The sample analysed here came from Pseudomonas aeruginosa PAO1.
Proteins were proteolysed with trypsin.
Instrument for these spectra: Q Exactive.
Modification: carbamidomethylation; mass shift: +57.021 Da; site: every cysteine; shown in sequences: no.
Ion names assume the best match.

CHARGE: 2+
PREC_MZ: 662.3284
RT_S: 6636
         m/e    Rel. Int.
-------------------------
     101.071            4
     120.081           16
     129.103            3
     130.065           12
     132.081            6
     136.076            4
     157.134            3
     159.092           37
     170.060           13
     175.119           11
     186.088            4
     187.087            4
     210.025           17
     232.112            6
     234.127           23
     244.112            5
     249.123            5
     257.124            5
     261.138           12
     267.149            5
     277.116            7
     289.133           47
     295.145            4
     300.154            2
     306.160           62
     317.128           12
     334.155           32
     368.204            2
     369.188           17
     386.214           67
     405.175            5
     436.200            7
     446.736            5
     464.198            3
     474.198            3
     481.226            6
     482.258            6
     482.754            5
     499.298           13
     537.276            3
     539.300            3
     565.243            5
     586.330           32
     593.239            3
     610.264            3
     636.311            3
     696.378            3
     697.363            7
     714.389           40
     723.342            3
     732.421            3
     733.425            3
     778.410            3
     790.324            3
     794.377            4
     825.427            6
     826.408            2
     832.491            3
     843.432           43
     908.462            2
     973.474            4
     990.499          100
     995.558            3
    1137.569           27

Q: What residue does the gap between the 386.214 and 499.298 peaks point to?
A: Difference 113.084, in line with leucine or isoleucine (L/I) (residue mass 113.084).

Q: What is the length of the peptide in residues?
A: The peptide has 10 residues.

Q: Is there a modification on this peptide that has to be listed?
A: None.

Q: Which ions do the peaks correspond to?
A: y1 +R = 175.119; y3 +PN = 386.214; y4 +I = 499.298; y5 +S = 586.330; y6 +Q = 714.389; y7 +E = 843.432; y8 +F = 990.499; y9 +F = 1137.569; b2 +WF = 334.155; b3 +F = 481.226; b4 +E = 610.264; y3-H2O = 368.204; y3-NH3 = 369.188; y6-H2O = 696.378; y6-NH3 = 697.363; y7-H2O = 825.427; y7-NH3 = 826.408; y8-NH3 = 973.474; a2 = 306.160; int. FE-CO = 249.123; int. FF-CO = 267.149; int. FE = 277.116; int. FF = 295.145; int. FEQ = 405.175; imm. Q = 101.071; imm. F = 120.081; imm. W = 159.092

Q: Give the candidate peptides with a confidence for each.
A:
- WFFEQSIPNR, 0.99